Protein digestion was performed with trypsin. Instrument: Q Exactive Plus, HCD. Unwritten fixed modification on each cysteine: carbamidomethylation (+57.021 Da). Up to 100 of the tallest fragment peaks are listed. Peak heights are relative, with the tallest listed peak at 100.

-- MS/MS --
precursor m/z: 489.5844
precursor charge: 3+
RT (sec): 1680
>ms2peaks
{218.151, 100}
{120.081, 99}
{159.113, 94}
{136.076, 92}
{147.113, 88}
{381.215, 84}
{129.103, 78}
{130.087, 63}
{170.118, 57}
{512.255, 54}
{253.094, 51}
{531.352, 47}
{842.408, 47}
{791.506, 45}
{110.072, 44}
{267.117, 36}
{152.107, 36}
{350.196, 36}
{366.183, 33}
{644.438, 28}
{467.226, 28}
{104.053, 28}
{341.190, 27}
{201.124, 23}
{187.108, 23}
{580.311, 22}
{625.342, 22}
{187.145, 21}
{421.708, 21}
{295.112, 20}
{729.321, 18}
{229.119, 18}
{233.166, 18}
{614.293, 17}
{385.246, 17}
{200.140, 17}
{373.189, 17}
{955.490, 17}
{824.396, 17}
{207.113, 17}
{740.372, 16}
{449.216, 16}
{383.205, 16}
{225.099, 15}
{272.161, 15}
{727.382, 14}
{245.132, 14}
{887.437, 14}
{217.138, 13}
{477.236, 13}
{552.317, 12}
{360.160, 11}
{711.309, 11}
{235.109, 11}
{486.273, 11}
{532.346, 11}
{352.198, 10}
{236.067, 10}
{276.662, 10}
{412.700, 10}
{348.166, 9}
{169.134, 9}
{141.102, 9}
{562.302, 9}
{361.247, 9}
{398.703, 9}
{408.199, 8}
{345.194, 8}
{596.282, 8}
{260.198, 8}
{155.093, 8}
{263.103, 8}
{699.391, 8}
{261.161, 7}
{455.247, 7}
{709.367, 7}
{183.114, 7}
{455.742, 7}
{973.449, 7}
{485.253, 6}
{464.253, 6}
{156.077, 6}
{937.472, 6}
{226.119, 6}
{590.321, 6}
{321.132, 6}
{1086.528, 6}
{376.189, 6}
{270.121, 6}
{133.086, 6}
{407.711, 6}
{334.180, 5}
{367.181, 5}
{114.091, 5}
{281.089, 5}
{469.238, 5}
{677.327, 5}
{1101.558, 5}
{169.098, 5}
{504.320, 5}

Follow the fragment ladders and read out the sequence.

The neutral mass of the precursor (m/z 489.5844, 3+) is 1465.731 Da.

Here is the y series, read from the C-terminus and starting from water plus a proton (19.018):
y1 147.113: +128.095 = K
y2 218.151: +71.038 = A
y3 381.215: +163.064 = Y
y4 512.255: +131.040 = M
y5 625.342: +113.087 = L/I
y6 740.372: +115.030 = D
y7 887.437: +147.065 = F
y? 1101.558: +214.121 = a gap that could be L/I + T
MH+ minus the last y ion: 365.18 = an unread stretch

We read the b series from the N-terminus, starting from a proton (1.007):
b2 229.119: +228.112 = a gap that could be D + L/I, or E + V, or M + P
b3 366.183: +137.064 = H
b? 580.311: +214.128 = a gap that could be L/I + T
b? 727.382: +147.071 = F
b? 842.408: +115.026 = D
b? 955.490: +113.082 = L/I
b? 1086.528: +131.038 = M
Remaining mass between the last b ion and MH+ - H2O: 362.20 = an unread stretch

From these steps alone: (228.112 Da)H(214.128 Da)FDLMYAK. L is written for L/I.

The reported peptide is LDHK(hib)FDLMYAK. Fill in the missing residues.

- LD: calculated 228.111, observed 228.112
- K(hib): calculated 214.132, observed 214.128
Its calculated mass is 1465.728 Da, and the precursor gives 1465.731.

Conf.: probable
Ions assigned: y2 218.151, imm(F) 120.081, imm(Y) 136.076, y1 147.113, y3 381.215, y1-H2O 129.103, y1-NH3 130.087, y4 512.255, int(DH) 253.094, b6 842.408, imm(H) 110.072, int(MY-CO) 267.117, b3 366.183, int(DHK(hib)) 467.226, imm(M) 104.053, a2 201.124, b4 580.311, y5 625.342, b6 2+ 421.708, int(MY) 295.112, b2 229.119, int(DHK(hib)F) 614.293, y2-H2O 200.140, b7 955.490, b6-H2O 824.396, int(YA-CO) 207.113, y6 740.372, int(DH-CO) 225.099, b5 727.382, int(LM) 245.132, y7 887.437, int(LM-CO) 217.138, int(K(hib)FD) 477.236, a4 552.317, int(DLM) 360.160, int(YA) 235.109, int(HK(hib)) 352.198, b6-H2O 2+ 412.700, b3-H2O 348.166, b4-H2O 562.302, int(LMY) 408.199, int(FD) 263.103, b5-H2O 709.367, b7-H2O 937.472, int(K(hib)FDL) 590.321, b8 1086.528, int(FDL) 376.189, y10 2+ 677.327, y8 1101.558